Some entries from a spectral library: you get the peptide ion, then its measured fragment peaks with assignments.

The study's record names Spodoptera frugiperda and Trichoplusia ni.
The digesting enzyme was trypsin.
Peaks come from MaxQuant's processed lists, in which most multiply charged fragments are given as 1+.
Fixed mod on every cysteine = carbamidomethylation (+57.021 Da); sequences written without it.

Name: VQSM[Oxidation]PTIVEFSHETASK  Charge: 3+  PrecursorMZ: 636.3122
- 110.072	100% [imm. H]
- 117.103	68%
- 120.081	59% [imm. F]
- 129.102	77% [y1-H2O+]
- 130.086	29% [y1-NH3+]
- 136.040	18%
- 136.061	16%
- 136.075	33%
- 143.082	16%
- 143.118	25%
- 147.113	51% [y1+]
- 154.050	35%
- 156.077	11%
- 171.077	11%
- 171.113	38% [PT-CO internal]
- 175.119	43%
- 181.097	36% [PT-H2O internal]
- 185.165	33% [IV-CO internal]
- 187.144	22% [TI-CO internal]
- 194.081	19%
- 197.128	9% [TI-H2O internal]
- 199.108	41% [PT internal]
- 200.038	14%
- 200.139	11% [a2+]
- 201.124	15%
- 211.108	45% [b2-NH3+]
- 213.160	23% [IV internal]
- 215.139	25% [TI internal]
- 216.133	9% [y2-H2O+]
- 225.098	10% [SH internal]
- 228.135	68% [b2+]
- 230.077	9%
- 234.145	24% [y2+]
- 235.075	37% [SM[Oxidation] internal]
- 253.130	11%
- 277.116	10% [EF internal]
- 284.197	10%
- 294.181	30% [PTI-H2O internal]
- 297.156	16% [b3-H2O+]
- 312.191	26% [PTI internal]
- 315.166	17% [b3+]
- 328.095	14%
- 406.230	22% [y4+]
- 415.165	14%
- 456.317	11%
- 535.274	14% [y5+]
- 672.330	24% [y6+]
- 693.319	18%
- 759.361	33% [y7+]
- 759.371	12%
- 815.427	10%
- 906.431	43% [y8+]
- 958.405	17%
- 1017.465	18% [y9-H2O+]
- 1028.558	17%
- 1035.474	61% [y9+]
- 1055.458	11%
- 1055.467	16%
- 1134.542	79% [y10+]
- 1247.627	24% [y11+]
- 1348.668	20% [y12+]
- 1427.716	9% [y13-H2O+]
- 1445.725	56% [y13+]
- 1461.853	26%
ID confidence: high, 99%

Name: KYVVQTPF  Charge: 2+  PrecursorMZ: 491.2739
- 110.072	7%
- 120.081	37% [imm. F]
- 129.102	17%
- 130.086	5%
- 136.076	11% [imm. Y]
- 143.118	3%
- 147.113	6%
- 158.092	3%
- 166.086	3% [y1+]
- 167.118	3%
- 171.113	5%
- 173.129	14%
- 175.119	11%
- 183.055	7%
- 183.113	9%
- 183.149	8%
- 185.129	5%
- 187.144	3%
- 199.108	5%
- 201.123	18%
- 202.082	2%
- 211.108	3%
- 212.103	5%
- 212.139	3%
- 217.134	3%
- 228.134	6%
- 229.117	2%
- 230.113	4%
- 233.165	11%
- 235.144	2%
- 250.119	3%
- 259.104	4%
- 261.160	5%
- 263.139	100% [y2+]
- 288.203	22%
- 292.166	2% [b2+]
- 294.178	3%
- 298.083	3%
- 313.187	2%
- 318.182	3%
- 327.166	2% [QTP internal]
- 327.203	3% [VVQ internal]
- 329.181	4% [VQT internal]
- 363.240	3% [a3+]
- 364.187	7% [y3+]
- 373.224	6% [b3-H2O+]
- 375.201	2%
- 391.234	8% [b3+]
- 433.215	11%
- 462.308	3%
- 474.275	5%
- 502.265	3%
- 507.330	2%
- 548.242	5%
- 549.244	7%
- 585.278	16%
- 603.315	5%
- 618.362	6% [b5+]
- 673.333	4%
- 675.381	2%
- 701.403	6% [b6-H2O+]
- 719.355	5%
- 720.339	3%
- 843.445	3%
ID confidence: fairly high, 95%

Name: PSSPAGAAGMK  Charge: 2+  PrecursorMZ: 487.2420
- 110.072	27%
- 115.087	4%
- 120.081	21%
- 127.087	4%
- 129.102	60% [y1-H2O+]
- 130.086	28% [y1-NH3+]
- 136.076	6%
- 139.087	11%
- 141.102	5% [PA-CO internal]
- 143.118	4%
- 147.113	37% [y1+]
- 155.082	4%
- 157.097	58% [a2+]
- 157.134	24%
- 159.077	4%
- 167.082	55% [b2-H2O+]
- 169.097	5% [PA internal]
- 175.119	17%
- 185.092	41% [b2+]
- 185.128	5%
- 209.140	5%
- 226.119	10% [PAG internal]
- 234.145	6%
- 237.135	8%
- 238.118	10%
- 240.134	4%
- 254.114	48% [b3-H2O+]
- 258.145	19%
- 272.124	11% [b3+]
- 276.156	11%
- 278.153	5% [y2+]
- 297.156	9% [PAGA internal]
- 312.166	4%
- 322.188	4%
- 333.179	4%
- 334.187	6%
- 335.174	18% [y3+]
- 345.179	4%
- 368.192	8% [PAGAA internal]
- 406.212	24% [y4+]
- 425.214	8% [PAGAAG internal]
- 434.223	8%
- 436.228	11%
- 445.257	6%
- 462.286	7%
- 477.251	8% [y5+]
- 480.257	8%
- 533.294	4%
- 534.271	33% [y6+]
- 556.253	6%
- 562.241	4%
- 565.272	23%
- 605.308	24% [y7+]
- 615.296	5%
- 700.345	5%
- 702.360	100% [y8+]
- 750.311	6%
- 771.382	17% [y9-H2O+]
- 789.392	42% [y9+]
- 858.413	5% [y10-H2O+]
- 876.424	48% [y10+]
- 897.382	7%
- 987.464	5%
- 1272.569	6%
ID confidence: high, 99%

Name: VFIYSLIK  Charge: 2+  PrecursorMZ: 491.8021
- 110.072	5%
- 115.087	2%
- 120.081	100% [imm. F]
- 129.102	12% [y1-H2O+]
- 130.086	9% [y1-NH3+]
- 136.076	12% [imm. Y]
- 140.082	1%
- 147.113	14% [y1+]
- 157.133	7%
- 158.092	2%
- 173.129	5% [SL-CO internal]
- 174.055	2%
- 175.119	8%
- 183.056	2%
- 185.129	8%
- 185.165	2%
- 187.144	3%
- 199.050	1%
- 199.180	42% [LI-CO internal]
- 201.123	9% [SL internal]
- 219.149	62% [a2+]
- 227.175	31% [LI internal]
- 229.119	2%
- 233.091	2%
- 233.165	12% [FI-CO internal]
- 242.187	3% [y2-H2O+]
- 247.144	19% [b2+]
- 249.160	7% [IY-CO internal]
- 255.145	14%
- 260.197	18% [y2+]
- 261.160	7% [FI internal]
- 272.172	9%
- 277.154	11% [IY internal]
- 298.212	20%
- 314.207	5% [SLI internal]
- 330.181	1%
- 340.259	1%
- 346.176	33% [IYS-H2O internal]
- 364.187	22% [IYS internal]
- 367.232	3%
- 371.240	3%
- 373.282	6% [y3+]
- 385.244	2%
- 424.221	1% [FIY internal]
- 431.265	4%
- 443.264	3%
- 449.276	7%
- 458.272	18%
- 459.264	13%
- 460.315	12% [y4+]
- 471.268	2%
- 477.270	9% [IYSL internal]
- 511.254	3% [FIYS internal]
- 562.361	1%
- 571.355	27%
- 606.325	2%
- 623.377	20% [y5+]
- 684.440	14%
- 736.460	23% [y6+]
- 738.454	2%
- 755.477	48%
- 868.562	3%
- 869.554	1%
- 883.527	10% [y7+]
ID confidence: high, 99%